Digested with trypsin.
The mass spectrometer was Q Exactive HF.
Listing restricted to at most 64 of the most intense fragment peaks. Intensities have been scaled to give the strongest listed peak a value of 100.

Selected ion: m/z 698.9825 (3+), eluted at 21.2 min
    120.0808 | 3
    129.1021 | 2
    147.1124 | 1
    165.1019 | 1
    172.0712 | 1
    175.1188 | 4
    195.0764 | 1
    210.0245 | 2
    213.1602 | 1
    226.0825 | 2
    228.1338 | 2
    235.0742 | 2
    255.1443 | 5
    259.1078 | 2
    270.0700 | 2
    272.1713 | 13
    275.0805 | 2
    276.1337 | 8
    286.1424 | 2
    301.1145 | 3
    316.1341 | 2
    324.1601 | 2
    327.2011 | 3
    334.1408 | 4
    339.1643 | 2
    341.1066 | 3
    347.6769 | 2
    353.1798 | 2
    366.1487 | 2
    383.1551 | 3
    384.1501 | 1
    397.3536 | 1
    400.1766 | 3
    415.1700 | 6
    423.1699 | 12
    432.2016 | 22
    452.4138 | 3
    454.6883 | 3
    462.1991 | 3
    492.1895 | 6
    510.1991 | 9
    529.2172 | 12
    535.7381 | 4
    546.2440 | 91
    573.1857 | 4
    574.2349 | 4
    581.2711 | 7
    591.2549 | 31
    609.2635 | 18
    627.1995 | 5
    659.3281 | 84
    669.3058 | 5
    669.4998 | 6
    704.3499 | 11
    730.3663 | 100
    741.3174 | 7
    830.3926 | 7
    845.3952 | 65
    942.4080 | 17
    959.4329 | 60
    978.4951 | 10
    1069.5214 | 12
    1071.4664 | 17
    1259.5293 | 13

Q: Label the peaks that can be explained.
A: y1 +R = 175.1188, y2 +P = 272.1713, y3 +C[Carbamidomethyl] = 432.2016, y4 +N = 546.2440, y5 +I = 659.3281, y6 +A = 730.3663, y7 +D = 845.3952, y8 +N = 959.4329, y11 +GDQ = 1259.5293, b2 +FQ = 276.1337, b3 +M[Oxidation] = 423.1699, b4 +S = 510.1991, b5 +V = 609.2635, y2-NH3 = 255.1443, y3-NH3 = 415.1700, y4-NH3 = 529.2172, y8-NH3 = 942.4080, y9-NH3++ = 535.7381, b2-NH3 = 259.1078, b4-H2O = 492.1895, b5-H2O = 591.2549, b6-H2O = 704.3499, a5 = 581.2711, int NG = 172.0712, int VI = 213.1602, int IN = 228.1338, int M[Oxidation]S = 235.0742, int NC[Carbamidomethyl] = 275.0805, int GDQ = 301.1145, int M[Oxidation]SV-H2O = 316.1341, int VIN = 327.2011, int M[Oxidation]SV = 334.1408, int QM[Oxidation]SV = 462.1991, imm F = 120.0808

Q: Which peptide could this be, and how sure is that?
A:
1) FQM[Oxidation]SVINGDQNDAINC[Carbamidomethyl]PR [near certain, 99%]

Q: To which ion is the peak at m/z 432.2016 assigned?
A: m/z 432.2016, ion y3, the last 3 residues (CPR), charge 1+.

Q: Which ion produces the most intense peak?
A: For m/z 730.3663, the assignment is y6: the last 6 residues (AINCPR), charge 1+.